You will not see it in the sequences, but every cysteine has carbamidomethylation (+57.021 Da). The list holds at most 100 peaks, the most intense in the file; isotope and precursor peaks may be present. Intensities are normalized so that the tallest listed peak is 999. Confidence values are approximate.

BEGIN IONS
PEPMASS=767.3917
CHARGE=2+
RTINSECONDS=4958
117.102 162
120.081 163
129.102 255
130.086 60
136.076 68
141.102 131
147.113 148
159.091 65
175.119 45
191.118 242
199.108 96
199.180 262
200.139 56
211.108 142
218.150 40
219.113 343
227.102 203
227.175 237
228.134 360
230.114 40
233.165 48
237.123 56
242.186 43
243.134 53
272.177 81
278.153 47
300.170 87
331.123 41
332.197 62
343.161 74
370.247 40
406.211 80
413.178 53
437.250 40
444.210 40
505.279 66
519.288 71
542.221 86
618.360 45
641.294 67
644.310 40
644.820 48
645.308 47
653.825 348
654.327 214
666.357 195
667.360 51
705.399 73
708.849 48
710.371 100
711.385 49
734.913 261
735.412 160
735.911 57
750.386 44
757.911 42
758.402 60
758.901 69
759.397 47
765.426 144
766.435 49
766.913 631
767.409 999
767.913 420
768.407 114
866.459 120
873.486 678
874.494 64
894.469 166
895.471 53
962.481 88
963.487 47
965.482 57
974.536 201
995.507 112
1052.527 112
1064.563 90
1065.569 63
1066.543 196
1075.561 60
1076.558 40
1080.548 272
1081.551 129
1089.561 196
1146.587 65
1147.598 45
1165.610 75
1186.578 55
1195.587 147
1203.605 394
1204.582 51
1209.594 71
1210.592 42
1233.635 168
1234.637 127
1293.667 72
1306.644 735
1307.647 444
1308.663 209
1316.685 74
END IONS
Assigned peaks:
| m/z | ion |
|---|---|
| 175.12 | y1 +R |
| 519.29 | y5 |
| 666.36 | y6 +F |
| 765.43 | y7 +V |
| 894.47 | y8 +E |
| 1080.55 | y9 +W |
| 1209.59 | y10 +E |
| 1306.64 | y11 +P |
| 653.83 | y11++ |
| 228.13 | b2 +VQ |
| 644.82 | y11-H2O++ |
| 645.31 | y11-NH3++ |
| 708.85 | y12-H2O++ |
| 211.11 | b2-NH3 |
| 200.14 | a2 |
| 542.22 | internal PEWE |
| 641.29 | internal PEWEV |
| 120.08 | immonium F |
| 159.09 | immonium W |
| 654.33 | y11++ 13C |
| 667.36 | y6 13C |
| 766.44 | y7 13C |
| 895.47 | y8 13C |
| 1081.55 | y9 13C |
| 1210.59 | y10 13C |
| 1307.65 | y11 13C |
Rank 1: VQPEWEVFATTAR
Estimated confidence: 0.99
Modified residues: none; Calculated monoisotopic mass: 1532.7623 Da; Mass error: +4.2 ppm; Explained intensity: 29%; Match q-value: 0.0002; Observed mass: 1532.769 Da; Residues the ladder does not order: V1-Q2, A9-A12
Probably mixed in: AFINDTPASLVQMK (2+, m/z 767.90): y1 147.11, b2 219.11, y2 278.15, b3 332.20, y3 406.21, y4 505.28, y6 705.40, y8 873.49, y9 974.54, y10 1089.56, y11 1203.61, y12 1316.69

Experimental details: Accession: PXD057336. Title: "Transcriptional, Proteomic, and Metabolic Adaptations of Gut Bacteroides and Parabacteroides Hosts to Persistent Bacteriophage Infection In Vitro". Proteolysis: trypsin. Note that the data were acquired on Orbitrap Exploris 480 with HCD fragmentation.